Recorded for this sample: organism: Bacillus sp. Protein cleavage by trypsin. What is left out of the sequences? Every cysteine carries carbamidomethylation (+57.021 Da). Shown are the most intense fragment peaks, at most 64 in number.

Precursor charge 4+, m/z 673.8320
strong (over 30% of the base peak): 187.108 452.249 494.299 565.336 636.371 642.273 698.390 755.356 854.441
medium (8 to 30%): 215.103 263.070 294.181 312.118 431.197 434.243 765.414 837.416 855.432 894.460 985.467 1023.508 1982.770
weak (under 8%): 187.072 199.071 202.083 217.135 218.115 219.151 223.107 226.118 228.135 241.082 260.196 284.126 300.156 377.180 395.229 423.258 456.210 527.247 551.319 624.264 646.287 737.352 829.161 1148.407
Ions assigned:
GE internal	187.072
GGS internal	202.083
PQ internal	226.118
IGG internal	228.135
y2+	260.196
IGE internal	300.156
AAAY internal	377.180
y3+	423.258
MIGE internal	431.197
PQTE internal	456.210
y4+	494.299
PQTEA internal	527.247
y5+	565.336
b6-H2O+	624.264
y6+	636.371
b6+	642.273
b7-H2O+	737.352
b7+	755.356
y7+	765.414
y8+	894.460
b9+	985.467
y9+	1023.508
Matches:
1. DPQTEAIVMIGEIGGSAEEEAAAYIK 0.90
Calculated mass: 2691.2949 Da; Mass error: +1.5 ppm; Cleavages seen: 11 of 25; Measured neutral mass: 2691.299 Da; Order not fixed by the main ion series: D1-A6, V8-M9, I10-A17, I25-K26